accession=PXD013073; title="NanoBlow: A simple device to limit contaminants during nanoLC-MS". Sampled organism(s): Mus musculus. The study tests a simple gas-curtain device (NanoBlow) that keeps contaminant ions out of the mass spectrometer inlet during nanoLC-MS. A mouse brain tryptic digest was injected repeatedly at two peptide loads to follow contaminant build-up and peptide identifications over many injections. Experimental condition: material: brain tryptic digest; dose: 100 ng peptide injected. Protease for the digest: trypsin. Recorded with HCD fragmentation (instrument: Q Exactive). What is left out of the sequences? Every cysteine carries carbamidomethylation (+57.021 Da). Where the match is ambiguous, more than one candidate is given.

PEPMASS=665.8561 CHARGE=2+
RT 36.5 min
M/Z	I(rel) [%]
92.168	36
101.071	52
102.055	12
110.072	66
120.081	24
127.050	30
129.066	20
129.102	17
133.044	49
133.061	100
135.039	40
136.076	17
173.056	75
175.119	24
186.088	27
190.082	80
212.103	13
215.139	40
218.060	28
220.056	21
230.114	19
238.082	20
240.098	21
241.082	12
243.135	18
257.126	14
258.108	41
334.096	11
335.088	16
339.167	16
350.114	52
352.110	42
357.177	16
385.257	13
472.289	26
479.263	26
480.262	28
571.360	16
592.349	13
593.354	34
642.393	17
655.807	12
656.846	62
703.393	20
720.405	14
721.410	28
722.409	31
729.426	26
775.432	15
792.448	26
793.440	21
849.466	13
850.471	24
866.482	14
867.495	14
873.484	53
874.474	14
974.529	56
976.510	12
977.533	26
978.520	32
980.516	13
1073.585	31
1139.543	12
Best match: QEVTGSSAVSPIR, 99%
Mods: none
Elemental formula: C55H95N17O21
Calculated monoisotopic mass: 1329.6888 Da
Mass error: +6.6 ppm
Cleavages seen: 9 of 12
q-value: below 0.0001
Organism: Mus musculus
Precursor neutral mass: 1329.698 Da
Order not shown by the fragments: Q1-E2, G5-S6, P11-I12
Assigned peaks:
101.071 a1
102.055 imm(E)
175.119 y1
230.114 a2
240.098 b2-H2O
241.082 b2-NH3
258.108 b2
339.167 b3-H2O
357.177 b3
385.257 y3
472.289 y4
571.360 y5
642.393 y6
656.846 parent-H2O^2
729.426 y7
873.484 y9
974.529 y10